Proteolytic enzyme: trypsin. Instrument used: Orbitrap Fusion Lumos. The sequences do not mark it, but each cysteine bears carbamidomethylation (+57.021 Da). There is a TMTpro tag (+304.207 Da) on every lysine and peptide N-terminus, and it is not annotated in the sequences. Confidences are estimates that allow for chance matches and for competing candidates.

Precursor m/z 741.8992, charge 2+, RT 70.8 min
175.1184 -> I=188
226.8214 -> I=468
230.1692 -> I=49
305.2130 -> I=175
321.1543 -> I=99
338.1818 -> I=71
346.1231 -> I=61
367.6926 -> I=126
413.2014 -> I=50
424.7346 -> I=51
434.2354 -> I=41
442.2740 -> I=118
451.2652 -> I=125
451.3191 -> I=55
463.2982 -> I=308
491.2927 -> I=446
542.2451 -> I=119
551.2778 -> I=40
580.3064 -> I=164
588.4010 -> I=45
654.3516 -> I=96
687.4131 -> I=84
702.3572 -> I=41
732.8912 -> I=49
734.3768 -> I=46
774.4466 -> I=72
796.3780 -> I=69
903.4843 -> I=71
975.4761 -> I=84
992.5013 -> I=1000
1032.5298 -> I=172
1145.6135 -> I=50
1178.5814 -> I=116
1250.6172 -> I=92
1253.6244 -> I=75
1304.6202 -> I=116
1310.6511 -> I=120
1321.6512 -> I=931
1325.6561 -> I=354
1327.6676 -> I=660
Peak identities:
175.1184: y1
338.1818: y2
451.2652: y3
580.3064: y4
796.3780: y6
992.5013: y8
491.2927: b1
687.4131: b3
774.4466: b4
903.4843: b5
1032.5298: b6
1145.6135: b7
321.1543: y2-NH3
434.2354: y3-NH3
975.4761: y8-NH3
463.2982: a1
732.8912: prec-H2O^2
346.1231: internal-SEE
413.2014: internal-PVSE
542.2451: internal-PVSEE
305.2130: intact tag
First choice: WPVSEEIYR [99%]
PTMs: only the fixed ones
Formula: C63[13C]7H104N14[15N]2O19
Theoretical neutral mass: 1481.7839 Da
Precursor error: -0.0 ppm
Bonds covered: 7 of 8
Precursor neutral mass: 1481.784 Da